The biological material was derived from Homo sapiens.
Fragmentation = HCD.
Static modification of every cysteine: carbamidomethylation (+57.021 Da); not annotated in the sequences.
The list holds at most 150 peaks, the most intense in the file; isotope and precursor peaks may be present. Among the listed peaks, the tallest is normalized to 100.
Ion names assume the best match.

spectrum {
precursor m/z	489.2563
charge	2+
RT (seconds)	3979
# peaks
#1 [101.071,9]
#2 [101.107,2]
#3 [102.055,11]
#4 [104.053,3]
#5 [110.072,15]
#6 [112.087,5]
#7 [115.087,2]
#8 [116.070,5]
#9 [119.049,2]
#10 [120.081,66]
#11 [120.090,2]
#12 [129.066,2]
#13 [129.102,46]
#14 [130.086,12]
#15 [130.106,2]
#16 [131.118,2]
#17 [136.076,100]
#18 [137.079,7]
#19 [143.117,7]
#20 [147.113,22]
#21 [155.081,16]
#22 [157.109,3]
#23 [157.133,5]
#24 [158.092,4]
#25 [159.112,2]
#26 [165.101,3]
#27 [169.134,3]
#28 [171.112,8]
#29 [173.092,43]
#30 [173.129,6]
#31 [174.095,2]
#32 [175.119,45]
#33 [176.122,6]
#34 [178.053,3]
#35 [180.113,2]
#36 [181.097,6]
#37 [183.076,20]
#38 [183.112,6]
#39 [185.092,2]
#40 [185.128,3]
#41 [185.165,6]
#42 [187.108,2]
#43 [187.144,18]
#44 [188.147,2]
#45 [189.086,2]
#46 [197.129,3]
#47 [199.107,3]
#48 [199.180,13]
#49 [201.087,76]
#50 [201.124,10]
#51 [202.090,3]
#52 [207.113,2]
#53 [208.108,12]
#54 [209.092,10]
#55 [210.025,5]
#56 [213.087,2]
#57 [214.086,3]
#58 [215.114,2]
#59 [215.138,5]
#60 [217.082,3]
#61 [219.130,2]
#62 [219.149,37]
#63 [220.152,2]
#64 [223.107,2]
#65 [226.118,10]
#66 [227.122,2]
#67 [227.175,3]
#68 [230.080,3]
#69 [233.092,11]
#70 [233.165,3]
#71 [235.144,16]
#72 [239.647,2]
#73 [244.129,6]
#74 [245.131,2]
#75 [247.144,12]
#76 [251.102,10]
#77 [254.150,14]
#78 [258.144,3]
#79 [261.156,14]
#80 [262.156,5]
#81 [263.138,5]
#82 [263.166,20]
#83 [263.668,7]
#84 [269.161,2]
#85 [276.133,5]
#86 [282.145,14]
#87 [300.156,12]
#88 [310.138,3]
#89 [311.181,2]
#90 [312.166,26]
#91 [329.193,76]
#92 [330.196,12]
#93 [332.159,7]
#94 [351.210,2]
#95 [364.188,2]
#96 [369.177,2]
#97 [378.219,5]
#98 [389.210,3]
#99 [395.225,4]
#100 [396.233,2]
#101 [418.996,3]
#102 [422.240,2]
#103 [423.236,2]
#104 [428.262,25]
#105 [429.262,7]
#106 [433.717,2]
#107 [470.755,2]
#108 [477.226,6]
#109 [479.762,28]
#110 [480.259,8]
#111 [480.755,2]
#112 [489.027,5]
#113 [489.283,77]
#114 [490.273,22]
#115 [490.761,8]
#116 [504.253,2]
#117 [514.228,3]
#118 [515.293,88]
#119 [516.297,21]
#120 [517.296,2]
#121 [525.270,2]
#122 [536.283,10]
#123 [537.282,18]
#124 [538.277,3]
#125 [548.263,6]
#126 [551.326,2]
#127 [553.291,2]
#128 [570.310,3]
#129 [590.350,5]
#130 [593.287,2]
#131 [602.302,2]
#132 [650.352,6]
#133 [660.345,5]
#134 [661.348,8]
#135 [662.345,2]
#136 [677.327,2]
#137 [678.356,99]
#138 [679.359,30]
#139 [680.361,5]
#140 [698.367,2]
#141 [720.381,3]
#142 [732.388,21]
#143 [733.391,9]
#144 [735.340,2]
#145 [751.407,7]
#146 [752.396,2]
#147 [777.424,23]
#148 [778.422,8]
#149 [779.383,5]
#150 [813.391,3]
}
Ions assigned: 102.055 (a1); 112.087 (immonium R-NH3); 136.076 (immonium Y); 137.079 (immonium Y isotope); 143.117 (internal-AV-CO); 155.081 (internal-PG); 157.109 (y1-H2O); 158.092 (y1-NH3); 159.112 (internal-SV-CO); 169.134 (internal-VP-CO); 171.112 (internal-AV); 173.092 (a2); 174.095 (a2 isotope); 175.119 (y1); 176.122 (y1 isotope); 183.076 (b2-H2O); 187.108 (internal-SV); 197.129 (internal-VP); 201.087 (b2); 202.090 (b2 isotope); 215.114 (y2-NH3); 223.107 (internal-YS-CO); 233.092 (internal-YS-H2O); 235.144 (internal-VY-CO); 251.102 (internal-YS); 254.150 (internal-VPG); 263.138 (internal-VY); 282.145 (b3-H2O); 300.156 (b3); 311.181 (y3-H2O); 312.166 (y3-NH3); 329.193 (y3); 330.196 (y3 isotope); 428.262 (y4); 429.262 (y4 isotope); 515.293 (y5); 516.297 (y5 isotope); 517.296 (y5 2nd isotope); 660.345 (y6-H2O); 678.356 (y6); 679.359 (y6 isotope); 680.361 (y6 2nd isotope); 777.424 (y7); 778.422 (y7 isotope)
Possible peptides: {"EAVYSVPGR": "confident, 99%"}
Monoisotopic mass: 976.4978 Da
Bond coverage: 6 of 8
Stretches of unproven order: E1-A2, P7-G8